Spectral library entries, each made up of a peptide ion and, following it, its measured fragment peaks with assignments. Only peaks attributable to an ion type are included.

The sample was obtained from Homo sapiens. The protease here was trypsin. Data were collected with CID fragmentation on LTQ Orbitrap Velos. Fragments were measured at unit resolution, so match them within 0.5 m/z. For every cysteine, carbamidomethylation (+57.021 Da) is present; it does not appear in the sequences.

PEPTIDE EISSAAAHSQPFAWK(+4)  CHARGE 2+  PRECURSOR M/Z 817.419
m/z=337.3; I=14.9; ann=y2
m/z=408.3; I=15.7; ann=y3
m/z=612.3; I=9.6; ann=b7-18
m/z=630.4; I=9.2; ann=b7
m/z=634.4; I=7.9; ann=y5-18
m/z=652.4; I=100.0; ann=y5
m/z=696.3; I=33.9; ann=y13^2
m/z=743.9; I=6.9; ann=y14-18^2
m/z=749.3; I=16.5; ann=b8-18
m/z=767.5; I=18.5; ann=b8
m/z=768.5; I=11.5; ann=b8+i
m/z=780.5; I=11.6; ann=y6
m/z=836.4; I=8.3; ann=b9-18
m/z=854.5; I=16.8; ann=b9
m/z=855.5; I=8.9; ann=b9+i
m/z=867.5; I=60.4; ann=y7
m/z=868.5; I=40.9; ann=y7+i
m/z=964.5; I=45.1; ann=b10-18
m/z=982.4; I=47.0; ann=b10
m/z=983.4; I=23.4; ann=b10+i
m/z=1004.5; I=77.7; ann=y8
m/z=1005.5; I=60.1; ann=y8+i
m/z=1075.5; I=58.0; ann=y9
m/z=1076.5; I=42.3; ann=y9+i
m/z=1146.6; I=29.8; ann=y10
m/z=1209.7; I=7.0; ann=b12-17
m/z=1226.6; I=10.5; ann=b12
m/z=1279.5; I=15.5; ann=b13-18
m/z=1280.6; I=15.8; ann=b13-17
m/z=1297.6; I=35.3; ann=b13
m/z=1298.6; I=27.8; ann=b13+i
m/z=1304.7; I=7.3; ann=y12
m/z=1391.7; I=10.1; ann=y13
m/z=1392.7; I=7.9; ann=y13+i
m/z=1465.7; I=6.9; ann=b14-18
m/z=1483.7; I=10.9; ann=b14
m/z=1484.6; I=10.4; ann=b14+i
ID confidence: 0.99

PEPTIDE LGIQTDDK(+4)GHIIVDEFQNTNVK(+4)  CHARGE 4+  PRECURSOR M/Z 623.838
m/z=465.3; I=7.4; ann=y4
m/z=578.2; I=8.3; ann=y15-18^3
m/z=579.3; I=32.9; ann=y5
m/z=690.4; I=13.3; ann=y6-17
m/z=691.4; I=3.9; ann=y6-17+i
m/z=707.4; I=20.3; ann=y6
m/z=708.4; I=6.8; ann=y6+i
m/z=755.2; I=10.1; ann=b14^2
m/z=820.1; I=100.0; ann=b15^2
m/z=893.3; I=18.2; ann=b16^2
ID confidence: 0.99

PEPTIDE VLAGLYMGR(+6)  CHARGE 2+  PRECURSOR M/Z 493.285
m/z=185.1; I=19.5; ann=a2
m/z=213.1; I=17.3; ann=b2
m/z=238.3; I=2.6; ann=y2
m/z=284.2; I=4.7; ann=b3
m/z=341.2; I=5.8; ann=b4
m/z=369.3; I=9.2; ann=y3
m/z=387.4; I=4.3; ann=y7^2
m/z=426.4; I=11.3; ann=a5
m/z=443.8; I=4.7; ann=y8^2
m/z=454.3; I=12.7; ann=b5
m/z=455.3; I=3.3; ann=b5+i
m/z=532.2; I=53.6; ann=y4
m/z=533.2; I=6.6; ann=y4+i
m/z=617.4; I=4.5; ann=b6
m/z=618.4; I=2.1; ann=b6+i
m/z=645.4; I=9.6; ann=y5
m/z=646.4; I=1.9; ann=y5+i
m/z=702.4; I=29.7; ann=y6
m/z=703.3; I=7.7; ann=y6+i
m/z=773.4; I=100.0; ann=y7
m/z=774.5; I=28.7; ann=y7+i
m/z=886.5; I=3.9; ann=y8
m/z=887.6; I=1.2; ann=y8+i
ID confidence: 0.99

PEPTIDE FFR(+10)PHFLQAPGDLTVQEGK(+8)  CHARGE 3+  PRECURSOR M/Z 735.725
m/z=421.7; I=14.7; ann=b6^2
m/z=461.2; I=6.4; ann=b3
m/z=469.2; I=9.5; ann=y4
m/z=526.2; I=51.8; ann=y10^2
m/z=542.3; I=82.5; ann=b8^2
m/z=561.8; I=7.6; ann=y11^2
m/z=568.1; I=9.6; ann=y5
m/z=577.9; I=76.8; ann=b9^2
m/z=669.4; I=15.1; ann=y6
m/z=670.2; I=4.7; ann=y6+i
m/z=695.4; I=27.1; ann=b5
m/z=696.4; I=10.1; ann=b5+i
m/z=782.3; I=19.9; ann=y7
m/z=783.3; I=8.5; ann=y7+i
m/z=842.4; I=18.8; ann=b6
m/z=843.3; I=6.6; ann=b6+i
m/z=897.4; I=7.6; ann=y8
m/z=932.9; I=7.5; ann=b16^2
m/z=954.4; I=20.2; ann=y9
m/z=955.4; I=33.9; ann=b7
m/z=956.4; I=15.6; ann=b7+i
m/z=997.5; I=8.5; ann=b17^2
m/z=1051.3; I=100.0; ann=y10
m/z=1052.4; I=54.8; ann=y10+i
m/z=1083.5; I=9.9; ann=b8
m/z=1084.6; I=6.3; ann=b8+i
m/z=1122.4; I=20.1; ann=y11
m/z=1123.6; I=12.1; ann=y11+i
m/z=1154.5; I=31.0; ann=b9
m/z=1155.5; I=17.3; ann=b9+i
ID confidence: 0.99

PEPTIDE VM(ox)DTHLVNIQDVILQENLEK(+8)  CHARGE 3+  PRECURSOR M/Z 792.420
m/z=511.3; I=17.2; ann=y4
m/z=640.4; I=30.0; ann=y5
m/z=641.9; I=100.0; ann=b11^2
m/z=691.5; I=44.1; ann=b12^2
m/z=751.3; I=50.5; ann=y6-17
m/z=812.3; I=30.3; ann=b7
m/z=813.3; I=13.0; ann=b7+i
m/z=868.5; I=16.4; ann=b15^2
m/z=881.4; I=81.8; ann=y7
m/z=882.4; I=44.5; ann=y7+i
m/z=926.4; I=15.6; ann=b8
m/z=933.1; I=21.5; ann=b16^2
m/z=994.5; I=44.7; ann=y8
m/z=1111.1; I=23.3; ann=b19^2
ID confidence: 0.98

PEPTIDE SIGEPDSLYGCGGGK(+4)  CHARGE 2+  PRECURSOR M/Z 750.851
m/z=258.1; I=2.3; ann=b3
m/z=359.2; I=3.1; ann=a4
m/z=539.1; I=16.7; ann=y6
m/z=540.1; I=6.4; ann=y6+i
m/z=548.6; I=12.2; ann=y11-18^2
m/z=557.5; I=41.9; ann=y11^2
m/z=599.2; I=4.0; ann=b6
m/z=650.9; I=8.1; ann=y13^2
m/z=686.2; I=2.4; ann=b7
m/z=702.2; I=28.5; ann=y7
m/z=703.3; I=10.9; ann=y7+i
m/z=781.3; I=2.2; ann=b8-18
m/z=815.1; I=12.0; ann=y8
m/z=902.4; I=14.9; ann=y9
m/z=903.3; I=5.5; ann=y9+i
m/z=944.4; I=2.5; ann=b9-18
m/z=962.4; I=3.9; ann=b9
m/z=1017.3; I=3.9; ann=y10
m/z=1018.3; I=3.1; ann=y10+i
m/z=1096.4; I=3.6; ann=y11-18
m/z=1114.4; I=100.0; ann=y11
m/z=1115.4; I=52.9; ann=y11+i
m/z=1243.4; I=2.5; ann=y12
m/z=1300.4; I=16.1; ann=y13
m/z=1301.4; I=11.9; ann=y13+i
ID confidence: 0.99